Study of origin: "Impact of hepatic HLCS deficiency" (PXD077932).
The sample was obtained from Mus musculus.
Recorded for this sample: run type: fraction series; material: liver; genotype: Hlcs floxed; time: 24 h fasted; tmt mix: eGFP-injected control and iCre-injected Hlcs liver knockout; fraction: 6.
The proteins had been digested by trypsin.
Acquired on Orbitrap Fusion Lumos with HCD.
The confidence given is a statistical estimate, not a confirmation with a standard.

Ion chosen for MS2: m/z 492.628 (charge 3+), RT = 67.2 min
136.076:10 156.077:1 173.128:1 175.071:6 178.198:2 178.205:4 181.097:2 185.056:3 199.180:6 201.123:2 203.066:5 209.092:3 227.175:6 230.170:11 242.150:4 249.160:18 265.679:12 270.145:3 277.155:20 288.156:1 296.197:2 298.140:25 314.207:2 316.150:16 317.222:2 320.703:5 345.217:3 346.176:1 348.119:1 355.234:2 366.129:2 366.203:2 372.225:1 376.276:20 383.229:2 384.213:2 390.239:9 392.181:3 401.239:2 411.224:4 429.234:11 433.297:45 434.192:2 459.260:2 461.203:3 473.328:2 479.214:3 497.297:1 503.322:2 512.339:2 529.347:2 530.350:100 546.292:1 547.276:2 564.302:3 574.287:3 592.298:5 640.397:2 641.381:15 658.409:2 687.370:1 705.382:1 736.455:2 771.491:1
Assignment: DSLIYLLQPGK(tmt) (0.99)
Elemental formula: C66[13C]4H115N14[15N]O19
Theoretical neutral mass: 1474.8598 Da
Bond coverage: 9 of 10
Protein match: Thiamine pyrophosphokinase 1 (Tpk1, Q9R0M5)
Position in protein: 159-169
Species: Mus musculus
Precursor neutral mass: 1474.862 Da
Order not shown by the fragments: D1-S2
Explained peaks:
m/z 136.076: Imm-Y
m/z 173.128: SL-CO internal
m/z 175.071: a2
m/z 185.056: b2-H2O
m/z 199.180: LI-CO internal
m/z 201.123: SL internal
m/z 203.066: b2
m/z 227.175: LI internal
m/z 230.170: cleaved tag
m/z 242.150: LQ internal
m/z 249.160: IY-CO internal
m/z 265.679: y3++
m/z 277.155: IY internal
m/z 288.156: a3
m/z 296.197: SLI-H2O internal
m/z 298.140: b3-H2O
m/z 314.207: SLI internal
m/z 316.150: b3
m/z 355.234: LLQ internal
m/z 376.276: y1
m/z 390.239: LIY internal
m/z 401.239: a4
m/z 411.224: b4-H2O
m/z 429.234: b4
m/z 433.297: y2
m/z 503.322: LIYL internal
m/z 512.339: y3-H2O
m/z 530.350: y3
m/z 564.302: a5
m/z 574.287: b5-H2O
m/z 592.298: b5
m/z 640.397: y4-H2O
m/z 641.381: y4-NH3
m/z 658.409: y4
m/z 687.370: b6-H2O
m/z 705.382: b6
m/z 771.491: y5